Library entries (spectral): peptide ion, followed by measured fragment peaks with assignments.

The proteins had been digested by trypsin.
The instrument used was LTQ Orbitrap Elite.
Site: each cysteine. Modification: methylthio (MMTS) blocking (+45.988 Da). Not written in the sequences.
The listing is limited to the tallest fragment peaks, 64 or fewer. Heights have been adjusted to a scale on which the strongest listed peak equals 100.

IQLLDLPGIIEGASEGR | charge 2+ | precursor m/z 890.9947
MZ:131.117 abundance:2
MZ:199.163 abundance:1
MZ:214.155 abundance:2 annotation:a2
MZ:225.123 abundance:3 annotation:b2-NH3
MZ:227.143 abundance:2
MZ:229.117 abundance:1 annotation:int LD
MZ:232.140 abundance:2 annotation:y2
MZ:242.149 abundance:31 annotation:b2
MZ:310.211 abundance:1
MZ:342.201 abundance:9 annotation:int LLD
MZ:355.233 abundance:22 annotation:b3
MZ:427.291 abundance:2
MZ:440.323 abundance:1 annotation:a4
MZ:448.215 abundance:2 annotation:y4
MZ:453.235 abundance:4
MZ:455.286 abundance:4 annotation:int LLDL
MZ:468.318 abundance:3 annotation:b4
MZ:470.261 abundance:9 annotation:int QLLD
MZ:538.325 abundance:2
MZ:543.283 abundance:5 annotation:y11(2+)
MZ:555.350 abundance:2 annotation:a5
MZ:566.340 abundance:4
MZ:568.378 abundance:2
MZ:576.274 abundance:5 annotation:y6
MZ:583.345 abundance:19 annotation:b5
MZ:599.826 abundance:2 annotation:y12(2+)
MZ:651.408 abundance:2
MZ:668.435 abundance:4 annotation:a6
MZ:696.430 abundance:6 annotation:b6
MZ:705.318 abundance:5 annotation:y7
MZ:713.435 abundance:1
MZ:818.402 abundance:8 annotation:y8
MZ:825.456 abundance:1
MZ:850.506 abundance:1 annotation:b8
MZ:881.997 abundance:1 annotation:parent-H2O(2+)
MZ:931.490 abundance:2 annotation:y9
MZ:963.588 abundance:1 annotation:b9
MZ:973.595 abundance:1
MZ:988.507 abundance:5 annotation:y10
MZ:1085.559 abundance:100 annotation:y11
MZ:1198.645 abundance:14 annotation:y12
MZ:1313.673 abundance:21 annotation:y13
MZ:1426.756 abundance:13 annotation:y14
MZ:1539.840 abundance:14 annotation:y15
Confidence: secure